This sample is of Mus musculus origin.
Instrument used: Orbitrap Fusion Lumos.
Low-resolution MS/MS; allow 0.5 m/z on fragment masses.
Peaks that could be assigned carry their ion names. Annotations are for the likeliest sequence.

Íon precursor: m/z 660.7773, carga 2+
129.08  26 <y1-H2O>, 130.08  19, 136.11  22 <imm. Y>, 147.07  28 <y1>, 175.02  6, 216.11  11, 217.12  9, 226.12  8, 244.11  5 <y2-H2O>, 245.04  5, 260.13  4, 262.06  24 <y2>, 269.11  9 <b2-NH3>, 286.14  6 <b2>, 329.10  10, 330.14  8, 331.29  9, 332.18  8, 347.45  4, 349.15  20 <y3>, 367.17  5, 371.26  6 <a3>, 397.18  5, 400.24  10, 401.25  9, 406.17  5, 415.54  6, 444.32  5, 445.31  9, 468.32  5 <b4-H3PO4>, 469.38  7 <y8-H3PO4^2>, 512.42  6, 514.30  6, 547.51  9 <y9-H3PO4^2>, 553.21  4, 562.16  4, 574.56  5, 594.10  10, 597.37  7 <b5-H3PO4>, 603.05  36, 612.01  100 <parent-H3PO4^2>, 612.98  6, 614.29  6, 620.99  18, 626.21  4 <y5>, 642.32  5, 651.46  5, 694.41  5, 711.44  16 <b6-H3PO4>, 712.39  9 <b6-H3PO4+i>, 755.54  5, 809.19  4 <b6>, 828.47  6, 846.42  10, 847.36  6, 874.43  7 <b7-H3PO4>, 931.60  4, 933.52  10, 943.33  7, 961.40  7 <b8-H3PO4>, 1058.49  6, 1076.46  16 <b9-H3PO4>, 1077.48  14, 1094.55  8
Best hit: ERIS(ph)ENYSDK
Assignment confidence: 98%
Alternatives: none
Molecular formula: C51H82N15O24P; Calculated mass: 1319.5395 Da; Mass error: +0.4 ppm; Protein match: Electrogenic sodium bicarbonate cotransporter 1 (Slc4a4, O88343); Taxon: Mus musculus; Neutral mass: 1319.540 Da; Order taken from the database: E1-R2, I3-E5